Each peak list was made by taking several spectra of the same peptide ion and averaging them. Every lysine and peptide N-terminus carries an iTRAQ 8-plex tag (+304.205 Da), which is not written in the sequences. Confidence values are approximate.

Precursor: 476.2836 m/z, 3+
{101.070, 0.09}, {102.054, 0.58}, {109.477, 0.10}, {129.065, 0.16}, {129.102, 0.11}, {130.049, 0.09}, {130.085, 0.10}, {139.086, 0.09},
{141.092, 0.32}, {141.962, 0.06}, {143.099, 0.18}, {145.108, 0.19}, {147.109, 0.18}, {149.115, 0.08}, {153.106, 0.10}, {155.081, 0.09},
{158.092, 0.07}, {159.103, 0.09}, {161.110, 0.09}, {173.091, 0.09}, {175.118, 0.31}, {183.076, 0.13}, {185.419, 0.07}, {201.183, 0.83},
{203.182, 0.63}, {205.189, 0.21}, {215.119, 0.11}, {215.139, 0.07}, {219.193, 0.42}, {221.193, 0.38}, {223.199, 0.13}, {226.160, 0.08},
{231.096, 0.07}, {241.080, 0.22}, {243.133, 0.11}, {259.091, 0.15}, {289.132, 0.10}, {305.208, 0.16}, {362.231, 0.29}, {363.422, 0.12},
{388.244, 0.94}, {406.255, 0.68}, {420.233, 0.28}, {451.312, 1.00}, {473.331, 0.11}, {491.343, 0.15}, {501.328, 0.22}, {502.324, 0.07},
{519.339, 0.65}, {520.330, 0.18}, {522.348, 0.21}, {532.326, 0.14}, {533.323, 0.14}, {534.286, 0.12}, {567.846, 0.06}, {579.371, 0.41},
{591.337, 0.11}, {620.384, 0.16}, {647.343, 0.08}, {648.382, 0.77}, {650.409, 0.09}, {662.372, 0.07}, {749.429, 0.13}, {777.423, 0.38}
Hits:
- TLEEAGAK, secure
Monoisotopic mass: 1425.8289 Da; Intensity explained: 39%
Annotated peaks: imm E 102.054 | y1^2 226.160 | tag ion 305.208 | b1 406.255 | y1 451.312 | a2 491.343 | b2-18 501.328 | b2-18 iso1 502.324 | b2 519.339 | y2 522.348 | y3 579.371 | a3 620.384 | b3 648.382 | y4 650.409 | a4 749.429 | b4 777.423

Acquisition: In terms of species, the sample is from Arabidopsis thaliana. Fragmentation = HCD.